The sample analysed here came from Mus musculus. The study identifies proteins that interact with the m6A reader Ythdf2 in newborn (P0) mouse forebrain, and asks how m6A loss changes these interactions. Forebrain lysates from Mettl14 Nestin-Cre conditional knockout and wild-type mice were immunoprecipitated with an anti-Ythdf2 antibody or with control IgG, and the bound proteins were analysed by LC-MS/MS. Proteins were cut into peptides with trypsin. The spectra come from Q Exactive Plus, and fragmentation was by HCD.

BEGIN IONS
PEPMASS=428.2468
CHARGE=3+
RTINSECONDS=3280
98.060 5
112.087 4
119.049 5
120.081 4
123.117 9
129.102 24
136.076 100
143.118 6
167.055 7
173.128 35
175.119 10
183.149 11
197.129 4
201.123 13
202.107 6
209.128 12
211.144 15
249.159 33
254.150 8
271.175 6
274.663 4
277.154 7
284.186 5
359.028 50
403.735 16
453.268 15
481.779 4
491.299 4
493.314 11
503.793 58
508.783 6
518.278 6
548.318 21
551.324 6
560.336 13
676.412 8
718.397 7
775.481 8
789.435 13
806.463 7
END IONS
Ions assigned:
175.119,y1
806.463,y7
403.735,y7^2
453.268,y8^2
503.793,y9^2
560.336,y10^2
277.154,b2
518.278,y4-NH3
718.397,y6-NH3
789.435,y7-NH3
249.159,a2
173.128,TV-CO internal
201.123,TV internal
112.087,Imm-R-NH3
120.081,Imm-F
136.076,Imm-Y
Best candidate: YLTVATVFRGR
How sure: high
Chemical formula: C59H95N17O15 | Calculated mass: 1281.7194 Da | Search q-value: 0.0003 | Precursor neutral mass: 1281.719 Da | Order not shown by the fragments: A5-G10